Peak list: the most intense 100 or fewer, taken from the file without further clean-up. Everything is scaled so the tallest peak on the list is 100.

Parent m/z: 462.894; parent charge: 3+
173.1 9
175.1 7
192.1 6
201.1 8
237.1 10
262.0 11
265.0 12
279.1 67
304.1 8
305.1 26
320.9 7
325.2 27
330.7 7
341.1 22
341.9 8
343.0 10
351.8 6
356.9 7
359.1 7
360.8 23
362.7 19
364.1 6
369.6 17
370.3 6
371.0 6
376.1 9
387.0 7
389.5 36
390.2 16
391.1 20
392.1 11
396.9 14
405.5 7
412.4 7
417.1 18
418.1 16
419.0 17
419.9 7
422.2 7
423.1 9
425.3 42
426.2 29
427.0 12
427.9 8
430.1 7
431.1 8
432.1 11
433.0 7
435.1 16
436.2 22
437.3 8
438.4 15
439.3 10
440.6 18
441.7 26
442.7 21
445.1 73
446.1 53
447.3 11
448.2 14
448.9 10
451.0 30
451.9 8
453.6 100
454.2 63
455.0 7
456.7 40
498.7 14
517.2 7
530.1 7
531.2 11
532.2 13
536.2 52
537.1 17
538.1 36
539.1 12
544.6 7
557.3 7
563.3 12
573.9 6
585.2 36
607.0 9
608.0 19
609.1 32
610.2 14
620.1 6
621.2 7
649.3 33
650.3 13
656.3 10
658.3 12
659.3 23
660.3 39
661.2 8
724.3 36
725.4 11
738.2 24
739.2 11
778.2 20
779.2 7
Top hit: HDAVLIEAM[+15.9949]ESR
Match probability: 0.99
Modified residues: oxidation on M9
Molecular formula: C57H95N17O21S
Intensity explained: 27%
Peaks accounted for:
mz,ion
175.1,y1
262.0,y2
325.2,b6++
369.6,y6++
389.5,b7++
391.1,y3
423.1,b4
425.3,b8++
498.7,b9++
532.2,y9++
536.2,b5
537.1,b5 13C
538.1,y4
539.1,y4 13C
563.3,b10++
607.0,b11++
609.1,y5
610.2,y5 13C
649.3,b6
650.3,b6 13C
738.2,y6
739.2,y6 13C
778.2,b7
779.2,b7 13C

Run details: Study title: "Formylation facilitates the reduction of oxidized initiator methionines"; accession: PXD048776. The sample was sourced from Escherichia coli. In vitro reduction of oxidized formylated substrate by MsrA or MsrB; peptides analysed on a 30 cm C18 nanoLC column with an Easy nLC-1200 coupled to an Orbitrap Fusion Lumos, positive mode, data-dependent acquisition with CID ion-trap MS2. Recorded for this sample: method: C18 nanoLC, Orbitrap Fusion Lumos, positive mode, DDA CID. The proteins underwent trypsin digestion. MS/MS fragmentation: CID. The fragment scans are low resolution (about ±0.5 m/z).